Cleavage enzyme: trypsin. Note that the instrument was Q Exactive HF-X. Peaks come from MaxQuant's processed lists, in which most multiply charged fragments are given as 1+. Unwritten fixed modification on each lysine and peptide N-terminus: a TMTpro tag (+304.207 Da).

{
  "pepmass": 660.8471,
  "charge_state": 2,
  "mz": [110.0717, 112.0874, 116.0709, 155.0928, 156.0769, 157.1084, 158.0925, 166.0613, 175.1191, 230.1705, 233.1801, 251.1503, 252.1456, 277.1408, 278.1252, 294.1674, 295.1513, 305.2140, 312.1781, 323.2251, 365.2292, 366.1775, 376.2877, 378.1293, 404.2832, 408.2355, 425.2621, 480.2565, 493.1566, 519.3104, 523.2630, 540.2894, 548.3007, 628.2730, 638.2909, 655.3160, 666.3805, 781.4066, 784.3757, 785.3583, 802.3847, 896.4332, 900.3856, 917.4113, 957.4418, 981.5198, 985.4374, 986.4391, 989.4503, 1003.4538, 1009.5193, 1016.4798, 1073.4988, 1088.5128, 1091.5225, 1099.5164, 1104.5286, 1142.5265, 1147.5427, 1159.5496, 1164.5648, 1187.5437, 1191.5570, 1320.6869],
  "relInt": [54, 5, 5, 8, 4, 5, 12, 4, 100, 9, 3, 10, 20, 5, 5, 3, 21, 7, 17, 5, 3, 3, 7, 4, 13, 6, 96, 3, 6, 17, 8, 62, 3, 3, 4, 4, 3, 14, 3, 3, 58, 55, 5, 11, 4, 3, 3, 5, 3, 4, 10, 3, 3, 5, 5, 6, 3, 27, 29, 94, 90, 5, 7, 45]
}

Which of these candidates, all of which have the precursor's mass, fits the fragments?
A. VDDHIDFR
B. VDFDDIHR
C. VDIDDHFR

Option B.

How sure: 99%
Identified fragments: 175.12 y1, 425.26 y3, 540.29 y4, 802.38 y6, 896.43 b5, 110.07 immonium H, 1320.69 prec, 295.15 y2-NH3, 519.31 b2, 312.18 y2, 781.41 b4, 404.28 b1, 158.09 y1-NH3, 917.41 y7, 1009.52 b6, 251.15 internal-IH, 523.26 y4-NH3, 376.29 a1, 305.21 intact tag, 408.24 y3-NH3, 493.16 internal-DFDD, 112.09 immonium R-NH3, 157.11 y1-H2O, 900.39 y7-NH3, 655.32 y5, 378.13 internal-DFD, 638.29 y5-NH3, 366.18 internal-DIH, 981.52 a6, 784.38 y6-H2O, 666.38 b3, 785.36 y6-NH3, 294.17 y2-H2O